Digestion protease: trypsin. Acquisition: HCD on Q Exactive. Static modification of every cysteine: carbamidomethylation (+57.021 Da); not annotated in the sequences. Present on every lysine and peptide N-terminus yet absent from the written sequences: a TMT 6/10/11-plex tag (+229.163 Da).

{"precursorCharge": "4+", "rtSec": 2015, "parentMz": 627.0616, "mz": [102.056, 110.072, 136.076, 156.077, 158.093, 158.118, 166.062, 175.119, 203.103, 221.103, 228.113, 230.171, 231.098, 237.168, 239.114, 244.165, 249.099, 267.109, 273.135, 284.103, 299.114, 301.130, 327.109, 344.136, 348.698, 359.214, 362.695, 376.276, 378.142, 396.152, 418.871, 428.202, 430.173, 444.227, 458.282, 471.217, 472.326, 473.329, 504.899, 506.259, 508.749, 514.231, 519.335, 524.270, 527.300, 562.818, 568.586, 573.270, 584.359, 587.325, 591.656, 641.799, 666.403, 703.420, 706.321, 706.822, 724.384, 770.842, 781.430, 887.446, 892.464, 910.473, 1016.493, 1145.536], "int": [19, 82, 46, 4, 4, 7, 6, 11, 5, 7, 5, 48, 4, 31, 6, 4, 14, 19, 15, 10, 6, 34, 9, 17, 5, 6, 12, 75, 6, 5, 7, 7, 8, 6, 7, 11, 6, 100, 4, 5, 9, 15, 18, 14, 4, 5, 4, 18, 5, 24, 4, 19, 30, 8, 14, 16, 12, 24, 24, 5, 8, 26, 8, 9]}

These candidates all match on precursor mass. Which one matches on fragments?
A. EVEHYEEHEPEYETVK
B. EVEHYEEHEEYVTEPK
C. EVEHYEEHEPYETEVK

Final answer: B, EVEHYEEHEEYVTEPK. Matches among the b and y ions: 16 for A, 22 for B and 16 for C.

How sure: 0.99
Labelled peaks: [(102.056, "immonium E"), (110.072, "immonium H"), (136.076, "immonium Y"), (203.103, "internal-TE-28"), (230.171, "intact tag"), (231.098, "internal-TE"), (237.168, "y2^2"), (239.114, "internal-EH-28"), (249.099, "internal-EH-18"), (267.109, "internal-EH"), (273.135, "internal-HY-28"), (301.130, "internal-HY"), (359.214, "b1"), (362.695, "b4^2"), (376.276, "y1"), (378.142, "internal-EEH-18"), (396.152, "internal-EEH"), (428.202, "b8^3"), (430.173, "internal-EHY"), (444.227, "b5^2"), (458.282, "b2"), (471.217, "b9^3"), (473.329, "y2"), (508.749, "b6^2"), (514.231, "b10^3"), (568.586, "b11^3"), (573.270, "b7^2"), (584.359, "y3-18"), (587.325, "b3"), (641.799, "b8^2"), (703.420, "y4"), (706.321, "b9^2"), (706.822, "b9^2+i"), (724.384, "b4"), (770.842, "b10^2"), (887.446, "b5"), (1016.493, "b6"), (1145.536, "b7")]